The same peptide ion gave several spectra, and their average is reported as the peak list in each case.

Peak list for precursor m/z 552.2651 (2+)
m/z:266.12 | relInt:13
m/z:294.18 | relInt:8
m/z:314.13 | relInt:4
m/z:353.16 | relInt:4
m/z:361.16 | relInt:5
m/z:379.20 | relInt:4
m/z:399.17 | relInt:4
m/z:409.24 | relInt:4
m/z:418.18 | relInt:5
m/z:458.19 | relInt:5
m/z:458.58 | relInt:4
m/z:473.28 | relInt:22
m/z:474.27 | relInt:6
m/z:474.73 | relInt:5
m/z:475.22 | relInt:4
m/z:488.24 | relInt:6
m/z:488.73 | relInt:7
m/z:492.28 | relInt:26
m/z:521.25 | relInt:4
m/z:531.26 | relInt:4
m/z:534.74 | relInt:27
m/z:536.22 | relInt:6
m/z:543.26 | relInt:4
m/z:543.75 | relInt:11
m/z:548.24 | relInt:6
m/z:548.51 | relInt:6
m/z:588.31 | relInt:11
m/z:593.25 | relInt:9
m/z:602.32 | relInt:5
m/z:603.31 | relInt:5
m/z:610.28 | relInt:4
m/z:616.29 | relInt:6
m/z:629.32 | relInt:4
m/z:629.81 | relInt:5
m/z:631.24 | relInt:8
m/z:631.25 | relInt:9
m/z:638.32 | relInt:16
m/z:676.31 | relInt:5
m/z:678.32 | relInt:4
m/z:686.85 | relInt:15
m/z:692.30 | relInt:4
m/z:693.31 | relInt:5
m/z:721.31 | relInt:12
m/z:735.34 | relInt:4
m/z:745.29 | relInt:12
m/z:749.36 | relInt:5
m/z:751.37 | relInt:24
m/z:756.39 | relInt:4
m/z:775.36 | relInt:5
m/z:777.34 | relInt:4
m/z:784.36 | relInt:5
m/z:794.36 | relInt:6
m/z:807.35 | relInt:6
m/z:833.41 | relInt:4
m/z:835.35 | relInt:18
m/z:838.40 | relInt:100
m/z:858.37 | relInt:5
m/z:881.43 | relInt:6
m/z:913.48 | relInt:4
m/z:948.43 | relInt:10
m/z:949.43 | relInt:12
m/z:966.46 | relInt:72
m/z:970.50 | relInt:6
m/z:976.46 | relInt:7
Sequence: HQSYDNIAR
Probability correct: 99%
Lower-ranked matches: -
Elemental formula: C46H70N16O16 | Monoisotopic mass: 1102.5156 Da | Explained intensity: 49%
Annotation:
m/z 266.12: b2
m/z 353.16: b3
m/z 473.28: y4
m/z 474.73: y8-H2O++
m/z 475.22: y8-NH3++
m/z 543.26: precursor-H2O++
m/z 543.75: precursor-NH3++
m/z 588.31: y5
m/z 631.25: b5
m/z 745.29: b6
m/z 751.37: y6
m/z 838.40: y7
m/z 858.37: b7
m/z 948.43: y8-H2O
m/z 949.43: y8-NH3
m/z 966.46: y8

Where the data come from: Organism: Zea mays. Fragment ions were generated by CID.